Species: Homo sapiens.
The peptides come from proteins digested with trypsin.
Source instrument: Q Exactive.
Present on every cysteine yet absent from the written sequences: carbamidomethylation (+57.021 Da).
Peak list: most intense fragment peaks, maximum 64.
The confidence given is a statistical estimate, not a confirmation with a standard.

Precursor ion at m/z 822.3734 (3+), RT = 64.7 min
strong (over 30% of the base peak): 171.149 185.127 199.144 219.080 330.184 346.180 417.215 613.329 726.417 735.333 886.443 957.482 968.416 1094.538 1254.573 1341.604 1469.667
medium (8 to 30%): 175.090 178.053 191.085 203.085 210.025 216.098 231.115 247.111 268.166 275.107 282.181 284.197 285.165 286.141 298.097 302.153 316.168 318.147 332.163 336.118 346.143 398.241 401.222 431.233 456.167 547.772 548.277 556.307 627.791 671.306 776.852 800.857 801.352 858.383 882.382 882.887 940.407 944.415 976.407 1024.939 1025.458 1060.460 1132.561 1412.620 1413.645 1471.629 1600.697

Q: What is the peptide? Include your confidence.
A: VVM[+15.9949]ALGDYMGASCHACIGGTNVR[+10.0083], probability 0.99

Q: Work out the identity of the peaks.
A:
| m/z | ion |
|---|---|
| 171.149 | a2 |
| 185.127 | y1 |
| 191.085 | int(M[+15.9949]A-CO) |
| 199.144 | b2 |
| 216.098 | int(TN) |
| 219.080 | int(M[+15.9949]A) |
| 247.111 | int(VM[+15.9949]) |
| 282.181 | b3-CH4SO |
| 284.197 | y2 |
| 286.141 | int(LGD) |
| 298.097 | int(CH) |
| 318.147 | int(VM[+15.9949]A) |
| 332.163 | int(M[+15.9949]AL) |
| 336.118 | int(GDY) |
| 346.180 | b3 |
| 398.241 | y3 |
| 417.215 | b4 |
| 431.233 | int(VM[+15.9949]AL) |
| 456.167 | int(ASCH) |
| 547.772 | y10 2+ |
| 548.277 | y10 2+ isotope |
| 556.307 | y5 |
| 613.329 | y6 |
| 627.791 | y11 2+ |
| 671.306 | y12 2+ |
| 726.417 | y7 |
| 735.333 | y14 2+ |
| 800.857 | y15 2+ |
| 801.352 | y15 2+ isotope |
| 882.382 | y16 2+ |
| 882.887 | y16 2+ isotope |
| 886.443 | y8 |
| 957.482 | y9 |
| 968.416 | y18 2+ |
| 1024.939 | y19 2+ |
| 1060.460 | y20 2+ |
| 1094.538 | y10 |
| 1254.573 | y11 |
| 1341.604 | y12 |
| 1412.620 | y13 |
| 1469.667 | y14 |
| 1600.697 | y15 |